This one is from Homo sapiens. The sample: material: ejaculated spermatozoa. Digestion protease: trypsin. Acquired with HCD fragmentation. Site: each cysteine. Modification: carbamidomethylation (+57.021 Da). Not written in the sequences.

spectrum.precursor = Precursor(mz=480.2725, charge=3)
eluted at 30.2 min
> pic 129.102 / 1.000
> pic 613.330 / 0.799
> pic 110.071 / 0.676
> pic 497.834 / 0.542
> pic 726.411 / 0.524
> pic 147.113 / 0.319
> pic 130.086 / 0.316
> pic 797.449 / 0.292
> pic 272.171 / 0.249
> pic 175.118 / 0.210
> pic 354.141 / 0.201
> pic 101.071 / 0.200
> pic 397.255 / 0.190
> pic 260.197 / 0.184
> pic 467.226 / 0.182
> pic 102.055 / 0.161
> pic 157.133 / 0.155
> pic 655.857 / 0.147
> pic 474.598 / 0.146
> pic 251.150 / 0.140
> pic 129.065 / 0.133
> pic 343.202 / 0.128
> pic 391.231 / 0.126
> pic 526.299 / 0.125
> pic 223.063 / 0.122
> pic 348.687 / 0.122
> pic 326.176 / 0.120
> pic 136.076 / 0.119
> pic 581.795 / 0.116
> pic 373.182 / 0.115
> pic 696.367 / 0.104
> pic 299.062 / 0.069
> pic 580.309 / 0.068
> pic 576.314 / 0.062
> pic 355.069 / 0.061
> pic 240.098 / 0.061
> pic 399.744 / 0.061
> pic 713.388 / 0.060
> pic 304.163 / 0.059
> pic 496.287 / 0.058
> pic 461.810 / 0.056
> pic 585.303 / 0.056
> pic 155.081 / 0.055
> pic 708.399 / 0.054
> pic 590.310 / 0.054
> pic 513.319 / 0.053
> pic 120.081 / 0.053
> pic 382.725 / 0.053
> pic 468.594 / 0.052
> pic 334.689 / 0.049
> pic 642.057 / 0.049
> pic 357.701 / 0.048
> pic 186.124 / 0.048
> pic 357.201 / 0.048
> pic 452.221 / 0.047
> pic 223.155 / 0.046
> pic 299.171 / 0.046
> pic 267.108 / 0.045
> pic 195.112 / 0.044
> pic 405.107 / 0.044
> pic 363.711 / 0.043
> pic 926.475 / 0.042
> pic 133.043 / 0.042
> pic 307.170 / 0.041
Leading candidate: KKQQEALSEHLK, 0.99
Chemical formula: C62H107N19O20 | Monoisotopic mass: 1437.7940 Da | Error: +1.2 ppm | Cleavages seen: 10 of 11 | Taxon: Homo sapiens | Measured neutral mass: 1437.796 Da
Peaks accounted for: {"imm(Q)": 101.071, "imm(E)": 102.055, "imm(H)": 110.071, "b2++": 129.102, "y1-NH3+": 130.086, "y1+": 147.113, "internal HL-CO": 223.155, "internal HL": 251.150, "y2+": 260.197, "internal EH": 267.108, "y5++": 307.170, "b6-NH3++": 348.687, "internal SEH": 354.141, "b6++": 357.201, "y6++": 363.711, "y3+": 397.255, "internal LSEH": 467.226, "p-NH3+++": 474.598, "b4-NH3+": 496.287, "b4+": 513.319, "y4+": 526.299, "b10-NH3++": 581.795, "b10++": 590.310, "y5+": 613.330, "y11++": 655.857, "b6-NH3+": 696.367, "y6-H2O+": 708.399, "b6+": 713.388, "y6+": 726.411, "y7+": 797.449}